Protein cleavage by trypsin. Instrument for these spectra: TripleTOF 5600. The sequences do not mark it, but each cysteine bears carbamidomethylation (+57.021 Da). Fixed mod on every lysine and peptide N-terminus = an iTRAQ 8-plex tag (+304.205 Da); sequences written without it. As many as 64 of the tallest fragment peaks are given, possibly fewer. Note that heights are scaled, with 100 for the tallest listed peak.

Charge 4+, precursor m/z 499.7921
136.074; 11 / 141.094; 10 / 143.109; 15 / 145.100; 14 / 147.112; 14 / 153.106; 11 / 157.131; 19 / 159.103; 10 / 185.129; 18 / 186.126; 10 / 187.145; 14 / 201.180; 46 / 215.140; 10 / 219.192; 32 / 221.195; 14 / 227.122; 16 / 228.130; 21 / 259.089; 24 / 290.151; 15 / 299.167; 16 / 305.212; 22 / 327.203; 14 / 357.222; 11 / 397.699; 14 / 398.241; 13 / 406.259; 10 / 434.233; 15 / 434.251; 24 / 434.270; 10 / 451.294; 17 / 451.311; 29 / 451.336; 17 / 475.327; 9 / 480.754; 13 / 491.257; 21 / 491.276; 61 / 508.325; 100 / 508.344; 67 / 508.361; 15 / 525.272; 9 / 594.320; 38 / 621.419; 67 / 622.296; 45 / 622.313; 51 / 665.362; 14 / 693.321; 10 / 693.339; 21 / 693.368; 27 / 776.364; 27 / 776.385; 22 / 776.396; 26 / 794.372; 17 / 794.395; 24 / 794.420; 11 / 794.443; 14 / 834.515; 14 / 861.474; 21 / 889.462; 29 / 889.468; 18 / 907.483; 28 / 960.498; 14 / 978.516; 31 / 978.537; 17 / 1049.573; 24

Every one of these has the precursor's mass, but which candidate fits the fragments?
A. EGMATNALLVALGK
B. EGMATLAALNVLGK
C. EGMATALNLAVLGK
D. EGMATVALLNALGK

B, peptide EGMATLAALNVLGK. The matched b and y ions number 8 for A, 12 for B, 9 for C and 8 for D.

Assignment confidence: 0.99
Peak identities:
ion	m/z
y1	451.31
y2	508.34
y3	621.42
y5	834.52
b1	434.25
b2	491.28
b3	622.31
b4	693.37
b5	794.40
b6	907.48
b7	978.52
b8	1049.57
b5-H2O	776.40
b6-H2O	889.47
b7-H2O	960.50
a1	406.26
a3	594.32
a4	665.36
int. ALN	299.17
int. LNV	327.20
int. ALNV	398.24
cleaved tag	305.21